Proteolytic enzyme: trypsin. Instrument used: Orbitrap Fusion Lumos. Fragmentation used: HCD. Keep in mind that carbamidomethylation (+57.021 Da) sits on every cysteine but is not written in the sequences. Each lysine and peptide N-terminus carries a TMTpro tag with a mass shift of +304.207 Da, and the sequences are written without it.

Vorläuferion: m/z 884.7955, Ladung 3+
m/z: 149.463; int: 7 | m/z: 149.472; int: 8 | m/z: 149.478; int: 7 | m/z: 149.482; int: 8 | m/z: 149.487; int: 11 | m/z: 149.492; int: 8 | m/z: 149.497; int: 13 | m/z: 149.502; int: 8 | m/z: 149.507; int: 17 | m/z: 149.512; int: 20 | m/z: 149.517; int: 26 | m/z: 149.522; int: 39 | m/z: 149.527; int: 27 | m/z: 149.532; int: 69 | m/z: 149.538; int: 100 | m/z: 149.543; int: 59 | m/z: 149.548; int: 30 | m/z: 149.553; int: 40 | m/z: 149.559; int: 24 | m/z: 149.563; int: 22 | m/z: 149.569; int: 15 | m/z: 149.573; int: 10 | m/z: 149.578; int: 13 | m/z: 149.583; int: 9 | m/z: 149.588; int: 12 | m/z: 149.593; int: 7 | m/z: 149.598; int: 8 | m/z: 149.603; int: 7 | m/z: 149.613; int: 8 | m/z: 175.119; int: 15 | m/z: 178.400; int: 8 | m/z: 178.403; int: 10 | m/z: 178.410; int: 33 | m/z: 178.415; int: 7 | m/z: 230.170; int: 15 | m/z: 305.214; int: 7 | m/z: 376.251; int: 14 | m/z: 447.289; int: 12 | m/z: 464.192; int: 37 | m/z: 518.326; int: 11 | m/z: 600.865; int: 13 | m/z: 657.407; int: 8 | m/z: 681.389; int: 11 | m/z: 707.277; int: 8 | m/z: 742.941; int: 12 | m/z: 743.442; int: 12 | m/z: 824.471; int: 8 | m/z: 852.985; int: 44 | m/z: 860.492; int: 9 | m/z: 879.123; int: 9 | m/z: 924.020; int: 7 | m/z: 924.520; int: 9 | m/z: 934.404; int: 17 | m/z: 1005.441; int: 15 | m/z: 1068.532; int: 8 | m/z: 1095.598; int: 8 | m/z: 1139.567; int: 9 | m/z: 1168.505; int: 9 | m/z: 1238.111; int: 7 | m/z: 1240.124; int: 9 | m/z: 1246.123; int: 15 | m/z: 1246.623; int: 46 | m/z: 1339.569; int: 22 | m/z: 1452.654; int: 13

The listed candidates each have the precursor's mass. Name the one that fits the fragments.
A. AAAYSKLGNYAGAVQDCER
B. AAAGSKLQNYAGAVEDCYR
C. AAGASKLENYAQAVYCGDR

Answer: A

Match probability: 99%
Marked peaks:
175.119  y1
305.214  whole tag
376.251  b1
447.289  b2
464.192  y3
518.326  b3
600.865  b6++
657.407  b7++
681.389  b4
707.277  y5
742.941  b9++
743.442  b9++ isotope
824.471  b10++
879.123  parent-NH3+++
924.020  b13++
924.520  b13++ isotope
934.404  y8
1005.441  y9
1168.505  y10
1339.569  y12
1452.654  y13